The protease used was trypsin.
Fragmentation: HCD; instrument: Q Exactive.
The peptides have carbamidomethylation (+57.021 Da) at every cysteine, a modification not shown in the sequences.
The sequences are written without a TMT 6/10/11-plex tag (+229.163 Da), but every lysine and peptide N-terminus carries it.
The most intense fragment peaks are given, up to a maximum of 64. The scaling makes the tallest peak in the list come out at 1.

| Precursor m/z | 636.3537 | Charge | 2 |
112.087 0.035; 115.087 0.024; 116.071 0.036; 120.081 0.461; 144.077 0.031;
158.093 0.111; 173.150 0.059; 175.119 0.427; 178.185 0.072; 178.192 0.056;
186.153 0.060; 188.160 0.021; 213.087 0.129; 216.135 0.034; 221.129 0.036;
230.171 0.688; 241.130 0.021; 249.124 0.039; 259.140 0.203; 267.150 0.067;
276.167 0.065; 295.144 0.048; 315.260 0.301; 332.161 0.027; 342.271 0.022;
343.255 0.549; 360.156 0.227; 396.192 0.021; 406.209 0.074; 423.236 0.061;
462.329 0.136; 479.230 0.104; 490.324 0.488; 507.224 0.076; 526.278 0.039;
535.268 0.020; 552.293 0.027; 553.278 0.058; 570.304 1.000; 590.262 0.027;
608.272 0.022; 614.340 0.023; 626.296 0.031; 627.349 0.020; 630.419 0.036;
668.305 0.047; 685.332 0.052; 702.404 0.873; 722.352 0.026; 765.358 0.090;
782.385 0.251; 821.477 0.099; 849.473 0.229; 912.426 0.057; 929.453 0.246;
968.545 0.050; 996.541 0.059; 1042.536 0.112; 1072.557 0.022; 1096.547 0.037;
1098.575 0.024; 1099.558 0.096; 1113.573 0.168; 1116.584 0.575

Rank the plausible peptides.
LFPDFFTR
Probability correct: 99%

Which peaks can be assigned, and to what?
y1 175.119; y2 276.167; y3 423.236; y4 570.304; y5 685.332; y6 782.385; y7 929.453; b1 343.255; b2 490.324; b4 702.404; b5 849.473; b6 996.541; y1-NH3 158.093; y2-NH3 259.140; y3-NH3 406.209; y4-H2O 552.293; y4-NH3 553.278; y5-NH3 668.305; y6-NH3 765.358; y7-NH3 912.426; a1 315.260; a2 462.329; a5 821.477; a6 968.545; precursor-H2O++ 627.349; internal PD 213.087; internal FT-CO 221.129; internal FT 249.124; internal FF-CO 267.150; internal FF 295.144; internal FPD 360.156; internal FFT 396.192; internal FPDF 507.224; internal PDFFT 608.272; imm(R-NH3) 112.087; imm(F) 120.081; whole tag 230.171

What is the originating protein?
Myeloblastin (PRTN3, P24158), residues 228 to 235.

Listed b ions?
b1, b2, b4, b5 and b6.